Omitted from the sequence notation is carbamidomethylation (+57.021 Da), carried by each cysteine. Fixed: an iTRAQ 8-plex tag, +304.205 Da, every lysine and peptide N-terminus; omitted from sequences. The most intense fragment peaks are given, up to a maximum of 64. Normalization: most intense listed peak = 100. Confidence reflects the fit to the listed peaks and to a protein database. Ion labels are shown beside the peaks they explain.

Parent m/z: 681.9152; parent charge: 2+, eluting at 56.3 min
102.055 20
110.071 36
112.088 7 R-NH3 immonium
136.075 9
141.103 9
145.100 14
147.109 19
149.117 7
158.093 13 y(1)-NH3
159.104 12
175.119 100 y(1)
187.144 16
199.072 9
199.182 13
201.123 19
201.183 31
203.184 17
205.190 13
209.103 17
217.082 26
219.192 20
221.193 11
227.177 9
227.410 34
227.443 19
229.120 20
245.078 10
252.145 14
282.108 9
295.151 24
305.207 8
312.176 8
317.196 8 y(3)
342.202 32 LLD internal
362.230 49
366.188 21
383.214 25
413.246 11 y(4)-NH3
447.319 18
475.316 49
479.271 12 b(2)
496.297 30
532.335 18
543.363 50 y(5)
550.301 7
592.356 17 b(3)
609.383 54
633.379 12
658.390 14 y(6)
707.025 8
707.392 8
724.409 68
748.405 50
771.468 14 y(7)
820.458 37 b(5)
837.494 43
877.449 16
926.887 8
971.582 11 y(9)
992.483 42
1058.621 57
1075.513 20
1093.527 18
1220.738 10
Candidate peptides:
#1 SSLLDILAAR 99%
Modified residues: only the fixed ones
Molecular formula: C53[13C]7H107N16[15N]O18
Precursor mass error: -2.0 ppm
Share of listed intensity explained: 23%
Cleavages seen: 7 of 9
Observed mass: 1361.816 Da
Residues the ladder does not order: none

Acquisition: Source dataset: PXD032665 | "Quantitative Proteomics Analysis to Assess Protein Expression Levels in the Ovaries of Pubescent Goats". The material is from Capra hircus. The sample: strain: Anhui white goat; material: ovary; itraq mix: prepubertal and pubertal ovaries. The digesting enzyme was trypsin. MS instrument: Q Exactive HF.